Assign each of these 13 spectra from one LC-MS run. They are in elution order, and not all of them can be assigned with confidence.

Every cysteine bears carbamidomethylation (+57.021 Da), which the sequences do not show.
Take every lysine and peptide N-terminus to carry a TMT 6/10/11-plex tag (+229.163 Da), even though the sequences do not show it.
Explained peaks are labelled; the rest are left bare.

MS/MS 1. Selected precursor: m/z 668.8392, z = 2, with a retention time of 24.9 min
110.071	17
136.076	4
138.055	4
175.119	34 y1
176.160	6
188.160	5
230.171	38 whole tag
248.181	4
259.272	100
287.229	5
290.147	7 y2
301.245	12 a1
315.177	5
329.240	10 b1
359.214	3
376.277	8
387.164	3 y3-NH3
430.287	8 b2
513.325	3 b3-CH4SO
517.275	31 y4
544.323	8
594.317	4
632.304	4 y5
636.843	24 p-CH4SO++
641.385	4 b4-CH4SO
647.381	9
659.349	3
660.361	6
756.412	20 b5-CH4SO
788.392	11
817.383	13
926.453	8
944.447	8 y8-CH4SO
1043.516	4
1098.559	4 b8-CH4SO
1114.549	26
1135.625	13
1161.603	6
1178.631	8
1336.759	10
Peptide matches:
- VTM(ox)QN(deam)LNDR (near certain, 98%)

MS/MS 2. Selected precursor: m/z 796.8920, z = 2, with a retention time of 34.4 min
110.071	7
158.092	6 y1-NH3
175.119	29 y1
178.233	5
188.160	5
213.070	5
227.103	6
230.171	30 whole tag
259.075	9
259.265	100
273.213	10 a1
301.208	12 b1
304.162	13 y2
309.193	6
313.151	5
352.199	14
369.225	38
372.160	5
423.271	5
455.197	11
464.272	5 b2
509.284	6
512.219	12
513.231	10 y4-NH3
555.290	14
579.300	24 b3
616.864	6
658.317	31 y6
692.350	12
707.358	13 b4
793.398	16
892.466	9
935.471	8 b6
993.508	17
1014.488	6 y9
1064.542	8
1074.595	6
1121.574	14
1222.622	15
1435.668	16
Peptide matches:
- AYDQIDGAPEER (near certain, 99%)
Protein match: Elongation factor Tu (tuf, P33166)

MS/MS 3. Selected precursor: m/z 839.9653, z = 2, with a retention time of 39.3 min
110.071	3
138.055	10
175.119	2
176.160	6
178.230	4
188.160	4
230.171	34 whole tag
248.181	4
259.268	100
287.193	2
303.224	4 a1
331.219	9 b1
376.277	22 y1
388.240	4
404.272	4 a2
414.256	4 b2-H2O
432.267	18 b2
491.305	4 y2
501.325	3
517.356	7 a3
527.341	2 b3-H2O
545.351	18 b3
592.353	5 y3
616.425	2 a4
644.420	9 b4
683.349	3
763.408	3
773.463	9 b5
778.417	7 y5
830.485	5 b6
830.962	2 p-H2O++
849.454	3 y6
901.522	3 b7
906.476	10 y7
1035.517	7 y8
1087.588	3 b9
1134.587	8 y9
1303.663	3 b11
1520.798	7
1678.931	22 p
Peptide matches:
- TTIVEGAGETDK (near certain, 99%)
Protein match: Chaperonin GroEL (groEL, P28598)

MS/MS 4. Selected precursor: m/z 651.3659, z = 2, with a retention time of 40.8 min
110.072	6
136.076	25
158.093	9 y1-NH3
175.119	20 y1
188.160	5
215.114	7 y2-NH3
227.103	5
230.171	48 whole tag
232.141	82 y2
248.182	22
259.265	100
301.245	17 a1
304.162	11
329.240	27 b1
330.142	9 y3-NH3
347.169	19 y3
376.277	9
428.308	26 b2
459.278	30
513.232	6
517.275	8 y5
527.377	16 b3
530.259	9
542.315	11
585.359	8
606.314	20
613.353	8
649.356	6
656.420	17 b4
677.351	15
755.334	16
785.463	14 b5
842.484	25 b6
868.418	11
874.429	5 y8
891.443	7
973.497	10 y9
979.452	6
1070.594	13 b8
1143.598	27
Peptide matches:
- VVVEEGIN(deam)GR (near certain, 99%)

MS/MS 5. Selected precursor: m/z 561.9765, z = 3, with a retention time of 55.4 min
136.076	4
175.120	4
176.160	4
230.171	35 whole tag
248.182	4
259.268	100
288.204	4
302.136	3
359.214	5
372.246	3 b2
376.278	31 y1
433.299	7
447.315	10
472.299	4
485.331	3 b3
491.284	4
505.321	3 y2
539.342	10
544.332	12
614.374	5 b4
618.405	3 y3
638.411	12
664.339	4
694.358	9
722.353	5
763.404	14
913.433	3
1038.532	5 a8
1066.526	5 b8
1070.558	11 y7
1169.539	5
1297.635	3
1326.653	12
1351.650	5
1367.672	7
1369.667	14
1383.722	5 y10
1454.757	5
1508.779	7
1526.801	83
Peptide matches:
- AALETAEEIEK + a sodium ion in place of a proton (+21.982 Da) (site open) (toss-up, 40%)
- something else (toss-up, 60%)

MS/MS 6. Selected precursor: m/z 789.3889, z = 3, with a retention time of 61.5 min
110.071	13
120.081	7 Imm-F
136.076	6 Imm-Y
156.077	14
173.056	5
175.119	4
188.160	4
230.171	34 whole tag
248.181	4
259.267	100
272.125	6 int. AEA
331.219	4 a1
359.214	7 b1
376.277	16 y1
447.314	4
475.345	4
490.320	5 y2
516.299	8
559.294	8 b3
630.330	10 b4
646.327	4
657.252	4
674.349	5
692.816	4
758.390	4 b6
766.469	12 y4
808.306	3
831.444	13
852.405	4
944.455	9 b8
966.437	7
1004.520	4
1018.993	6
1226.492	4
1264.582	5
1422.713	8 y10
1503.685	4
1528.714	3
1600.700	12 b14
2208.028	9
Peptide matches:
- EAEAAGADFVGDTDYINK, carrying a sodium ion in place of a proton (+21.982 Da) at an undetermined site (toss-up, 40%)
- something else (toss-up, 60%)

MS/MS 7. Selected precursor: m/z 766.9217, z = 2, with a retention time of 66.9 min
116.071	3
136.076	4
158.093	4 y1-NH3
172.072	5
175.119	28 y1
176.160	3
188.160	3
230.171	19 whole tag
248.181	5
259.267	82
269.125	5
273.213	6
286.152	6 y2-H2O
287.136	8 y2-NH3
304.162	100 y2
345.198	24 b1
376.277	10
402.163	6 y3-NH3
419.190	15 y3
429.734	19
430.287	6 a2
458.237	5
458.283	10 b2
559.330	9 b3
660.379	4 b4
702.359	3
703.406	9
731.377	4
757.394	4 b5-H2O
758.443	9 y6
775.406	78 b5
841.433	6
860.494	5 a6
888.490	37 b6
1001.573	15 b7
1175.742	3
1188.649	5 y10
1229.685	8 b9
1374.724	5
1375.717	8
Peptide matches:
- DLTTDLIIN(deam)ER (near certain, 99%)
Protein match: Large ribosomal subunit protein bL17 (rplQ, P20277)

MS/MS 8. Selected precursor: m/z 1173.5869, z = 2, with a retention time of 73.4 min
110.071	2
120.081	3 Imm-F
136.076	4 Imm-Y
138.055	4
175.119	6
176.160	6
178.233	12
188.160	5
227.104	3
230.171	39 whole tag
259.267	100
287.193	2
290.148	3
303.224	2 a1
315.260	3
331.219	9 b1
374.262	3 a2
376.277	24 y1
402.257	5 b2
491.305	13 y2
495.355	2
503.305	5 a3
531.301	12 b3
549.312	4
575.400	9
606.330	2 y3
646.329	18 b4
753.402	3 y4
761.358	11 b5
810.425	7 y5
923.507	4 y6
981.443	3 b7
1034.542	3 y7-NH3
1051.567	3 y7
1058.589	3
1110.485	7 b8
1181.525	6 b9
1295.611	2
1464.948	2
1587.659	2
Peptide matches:
- TAEN(deam)DGYEAIQLGFDDK selected as M+1 (very likely, 90%)
Protein match: Large ribosomal subunit protein uL3 (rplC, P42920)

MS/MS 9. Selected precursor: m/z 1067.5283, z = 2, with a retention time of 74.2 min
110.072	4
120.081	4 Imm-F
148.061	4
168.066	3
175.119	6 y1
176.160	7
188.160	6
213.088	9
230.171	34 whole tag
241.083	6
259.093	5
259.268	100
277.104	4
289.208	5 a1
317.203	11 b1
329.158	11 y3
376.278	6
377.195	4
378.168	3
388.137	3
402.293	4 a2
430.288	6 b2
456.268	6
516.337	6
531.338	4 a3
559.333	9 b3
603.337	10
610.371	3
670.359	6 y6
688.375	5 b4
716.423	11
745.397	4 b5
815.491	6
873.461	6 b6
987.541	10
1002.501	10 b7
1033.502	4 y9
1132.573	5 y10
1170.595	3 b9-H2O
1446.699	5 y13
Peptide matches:
- SLEEGQEVSFEIVEGN(-nh3)R (likely, 70%)
- something else (long shot, 30%)

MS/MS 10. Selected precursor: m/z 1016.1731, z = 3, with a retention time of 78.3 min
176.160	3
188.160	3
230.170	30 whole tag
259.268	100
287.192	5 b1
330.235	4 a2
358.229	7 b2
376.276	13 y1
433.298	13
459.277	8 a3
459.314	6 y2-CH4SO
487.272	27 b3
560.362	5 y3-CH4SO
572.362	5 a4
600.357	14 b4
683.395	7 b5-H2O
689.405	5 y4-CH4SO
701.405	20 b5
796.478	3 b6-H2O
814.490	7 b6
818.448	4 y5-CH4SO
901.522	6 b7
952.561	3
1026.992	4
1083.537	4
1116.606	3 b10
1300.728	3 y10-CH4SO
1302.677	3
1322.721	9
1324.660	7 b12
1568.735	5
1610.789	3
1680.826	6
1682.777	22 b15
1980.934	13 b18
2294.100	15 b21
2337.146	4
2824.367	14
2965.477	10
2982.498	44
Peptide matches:
- GAEITISASGADENDALNALEETM(ox)K, carrying a sodium ion in place of a proton (+21.982 Da) at an undetermined site (very likely, 90%)
Protein match: Phosphocarrier protein HPr (ptsH, P08877)

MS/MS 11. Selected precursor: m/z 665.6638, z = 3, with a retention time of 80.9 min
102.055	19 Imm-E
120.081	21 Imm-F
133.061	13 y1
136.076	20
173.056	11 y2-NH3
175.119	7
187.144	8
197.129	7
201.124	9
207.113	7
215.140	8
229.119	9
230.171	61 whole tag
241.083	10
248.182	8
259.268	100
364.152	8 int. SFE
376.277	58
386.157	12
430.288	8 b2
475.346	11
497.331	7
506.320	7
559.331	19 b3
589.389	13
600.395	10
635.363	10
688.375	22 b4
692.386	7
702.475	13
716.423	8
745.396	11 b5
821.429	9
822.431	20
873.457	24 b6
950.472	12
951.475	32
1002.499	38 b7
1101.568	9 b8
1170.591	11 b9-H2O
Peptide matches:
- SLEEGQEVSFEIVEGN (near certain, 99%)
Protein match: Cold shock protein CspD (cspD, P51777)

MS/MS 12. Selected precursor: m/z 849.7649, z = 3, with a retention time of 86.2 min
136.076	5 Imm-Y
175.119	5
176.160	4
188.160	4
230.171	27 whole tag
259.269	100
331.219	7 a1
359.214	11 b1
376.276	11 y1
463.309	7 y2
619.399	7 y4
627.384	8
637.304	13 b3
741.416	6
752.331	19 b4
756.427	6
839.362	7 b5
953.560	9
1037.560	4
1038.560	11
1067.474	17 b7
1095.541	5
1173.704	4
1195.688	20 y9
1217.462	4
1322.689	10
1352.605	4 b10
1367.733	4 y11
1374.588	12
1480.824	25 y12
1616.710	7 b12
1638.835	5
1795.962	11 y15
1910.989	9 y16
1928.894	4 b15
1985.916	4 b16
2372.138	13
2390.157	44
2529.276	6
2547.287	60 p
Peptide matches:
- EYDDSIDLGDIEALQGVSK, carrying a sodium ion in place of a proton (+21.982 Da) at an undetermined site (very likely, 90%)
Protein match: Zinc-dependent sulfurtransferase SufU (sufU, O32163)

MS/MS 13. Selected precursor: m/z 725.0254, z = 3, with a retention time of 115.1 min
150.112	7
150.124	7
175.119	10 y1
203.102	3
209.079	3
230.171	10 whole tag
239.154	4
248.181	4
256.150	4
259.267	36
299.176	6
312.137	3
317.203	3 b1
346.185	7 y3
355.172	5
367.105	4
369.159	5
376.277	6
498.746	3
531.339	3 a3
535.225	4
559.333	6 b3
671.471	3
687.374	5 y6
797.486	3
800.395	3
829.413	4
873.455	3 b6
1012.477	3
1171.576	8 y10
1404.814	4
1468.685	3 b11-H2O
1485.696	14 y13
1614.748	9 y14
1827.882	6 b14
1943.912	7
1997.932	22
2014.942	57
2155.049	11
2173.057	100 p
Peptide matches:
- SLEEGQEVSFEIVEGNR plus a sodium ion in place of a proton (+21.982 Da), site not determined (very likely, 90%)
Protein match: Cold shock protein CspD (cspD, P51777)

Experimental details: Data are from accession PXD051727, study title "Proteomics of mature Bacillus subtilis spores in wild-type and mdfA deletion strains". organism=Bacillus subtilis PY79. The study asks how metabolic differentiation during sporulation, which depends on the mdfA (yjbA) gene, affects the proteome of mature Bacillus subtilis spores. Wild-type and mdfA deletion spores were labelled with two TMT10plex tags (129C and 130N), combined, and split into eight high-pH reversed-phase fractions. Conditions of this sample: strain: PY79; material: mature spores; extract: high pH reversed-phase peptide fraction; fraction: 1. Protein digestion was performed with trypsin. Which instrument? Orbitrap Fusion.